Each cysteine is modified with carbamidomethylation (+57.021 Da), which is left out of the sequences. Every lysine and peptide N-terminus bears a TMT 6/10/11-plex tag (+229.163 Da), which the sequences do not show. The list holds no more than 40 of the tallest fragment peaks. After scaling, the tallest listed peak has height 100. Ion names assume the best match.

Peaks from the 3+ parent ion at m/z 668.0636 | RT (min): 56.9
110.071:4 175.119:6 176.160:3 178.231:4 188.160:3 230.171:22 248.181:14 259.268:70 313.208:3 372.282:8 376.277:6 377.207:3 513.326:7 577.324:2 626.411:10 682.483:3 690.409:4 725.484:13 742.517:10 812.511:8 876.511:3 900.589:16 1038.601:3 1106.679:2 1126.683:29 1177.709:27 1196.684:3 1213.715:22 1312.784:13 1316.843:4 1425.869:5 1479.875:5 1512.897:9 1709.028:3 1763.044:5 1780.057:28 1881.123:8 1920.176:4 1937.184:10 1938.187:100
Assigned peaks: y1 +R = 175.119; y4 +PIK = 742.517; y6 +SA = 900.589; y8 +PE = 1126.683; y9 +S = 1213.715; y10 +V = 1312.784; y11 +I = 1425.869; y12 +S = 1512.897; b1 +M[Oxidation] = 377.207; b3 +IS = 577.324; b4 +I = 690.409; b6 +VS = 876.511; y4-NH3 = 725.484; y9-NH3 = 1196.684; b3-CH4SO = 513.326; b4-CH4SO = 626.411; b6-CH4SO = 812.511; b8-CH4SO = 1038.601; tag ion = 230.171
Best candidate: M[Oxidation]ISIVSPESAPIKR
Confidence in the match: near certain, 99%
Modifications: oxidation on M1
Theoretical neutral mass: 2001.1698 Da
From protein: Extracellular matrix regulatory protein A (remA, Q7WY72)
Residues: 19-32
Measured neutral mass: 2001.169 Da
Stretches of unproven order: P7-E8, S9-A10, P11-K13

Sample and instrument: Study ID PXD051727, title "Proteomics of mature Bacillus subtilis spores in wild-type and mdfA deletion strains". Organism: Bacillus subtilis PY79. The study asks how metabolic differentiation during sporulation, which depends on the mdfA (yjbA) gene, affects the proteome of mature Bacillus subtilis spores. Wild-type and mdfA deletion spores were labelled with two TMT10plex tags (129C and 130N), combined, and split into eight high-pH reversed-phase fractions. The digesting enzyme was trypsin. Tandem mass spectra were obtained on Orbitrap Fusion.